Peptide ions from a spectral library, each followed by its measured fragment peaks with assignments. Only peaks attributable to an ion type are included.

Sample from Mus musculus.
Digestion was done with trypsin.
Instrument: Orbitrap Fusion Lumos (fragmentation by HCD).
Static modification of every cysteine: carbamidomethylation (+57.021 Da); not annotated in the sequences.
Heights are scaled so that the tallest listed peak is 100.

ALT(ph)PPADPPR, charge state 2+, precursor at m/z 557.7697
157.1337(18) <a2>
167.1186(13) <b2-H2O>
175.1189(89) <y1>
268.1656(20) <b3-H3PO4>
272.1721(39) <y2>
326.6771(19) <y6++>
366.1425(17) <b3>
369.2254(100) <y3>
375.2034(33) <y7++>
416.7181(35) <y8-H3PO4++>
484.2484(62) <y4>
652.3434(46) <y6>
749.3946(25) <y7>
Posterior probability: 99%

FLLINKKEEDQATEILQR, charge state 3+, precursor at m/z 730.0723
175.1187(41) <y1>
233.1647(100) <a2>
240.1318(14) <int. KE-H2O>
243.1438(17) <int. NK>
258.1450(10) <int. KE>
261.1596(89) <b2>
374.2442(31) <b3>
416.2636(24) <y3>
529.3444(44) <y4>
658.3903(31) <y5>
759.4359(76) <y6>
794.4207(20) <y13++>
830.4736(50) <y7>
851.4426(50) <y14++>
907.9824(35) <y15++>
941.4990(27) <y8-NH3>
956.0092(21) <y16-NH3++>
958.5280(27) <y8>
964.5222(50) <y16++>
1073.5514(27) <y9>
1202.5923(24) <y10>
1331.6389(44) <y11>
Posterior probability: 99%

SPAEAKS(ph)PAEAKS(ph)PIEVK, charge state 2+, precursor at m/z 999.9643
157.0968(18) <a2>
169.0970(10) <int. PA>
185.0918(26) <b2>
200.1394(16) <int. AK>
201.0876(7) <int. AE>
238.1189(37) <b3-H2O>
246.1815(29) <y2>
256.1294(37) <b3>
272.1233(6) <int. AEA>
298.1401(24) <int. PAE>
311.1701(7) <int. EAK-H2O>
329.1810(11) <int. EAK>
340.1872(24) <int. PIE>
357.1797(8) <a4>
357.2144(30) <y3-H2O>
367.1617(18) <b4-H2O>
369.1769(30) <int. PAEA>
375.2240(28) <y3>
385.1731(62) <b4>
428.2149(17) <a5>
438.1984(30) <b5-H2O>
439.2569(15) <int. PIEV>
456.2097(100) <b5>
497.2740(26) <int. PAEAK>
566.2933(40) <b6-H2O>
567.3527(10) <y5-H2O>
584.3051(71) <b6>
585.3607(100) <y5>
653.3282(47) <b7-H3PO4>
654.3820(83) <y6-H3PO4>
758.8907(7) <y14-H3PO4++>
782.4783(11) <y7-H3PO4>
853.5148(19) <y8-H3PO4>
858.9286(9) <y16-H3PO4++>
877.9200(8) <b17-H3PO4++>
950.4573(27) <b10-H3PO4>
950.9725(91) <precursor-H3PO4++>
982.5624(12) <y9-H3PO4>
1021.4983(25) <b11-H3PO4>
1150.6383(82) <y11-H3PO4>
1230.6057(8) <y11-H2O>
1247.5726(7) <b12>
1317.6469(29) <y12-H3PO4>
Posterior probability: 99%